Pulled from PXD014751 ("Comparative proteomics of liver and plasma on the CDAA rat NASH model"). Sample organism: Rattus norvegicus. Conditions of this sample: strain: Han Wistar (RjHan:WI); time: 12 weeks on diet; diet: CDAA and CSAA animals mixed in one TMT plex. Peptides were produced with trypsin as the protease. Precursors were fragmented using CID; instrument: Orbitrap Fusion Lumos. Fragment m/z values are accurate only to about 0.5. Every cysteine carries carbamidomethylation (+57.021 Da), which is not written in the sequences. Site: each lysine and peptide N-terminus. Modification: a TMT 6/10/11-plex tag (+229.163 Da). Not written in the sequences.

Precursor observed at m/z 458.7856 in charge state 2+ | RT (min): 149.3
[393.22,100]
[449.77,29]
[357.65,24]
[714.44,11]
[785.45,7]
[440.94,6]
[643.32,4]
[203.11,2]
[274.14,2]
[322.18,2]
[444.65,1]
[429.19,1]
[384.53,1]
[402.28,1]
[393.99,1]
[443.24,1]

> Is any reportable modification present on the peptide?
Negative.

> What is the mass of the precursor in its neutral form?
That works out to 915.557 Da: (m/z − 1.00728) × 2.

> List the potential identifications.
ATLQAAL - 99%

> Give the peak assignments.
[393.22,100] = none
[449.77,29] = precursor-H2O^2
[357.65,24] = none
[714.44,11] = b5
[785.45,7] = b6
[440.94,6] = none
[643.32,4] = b4
[203.11,2] = y2
[274.14,2] = y3
[322.18,2] = none
[444.65,1] = none
[429.19,1] = none
[384.53,1] = none
[402.28,1] = none
[393.99,1] = none
[443.24,1] = none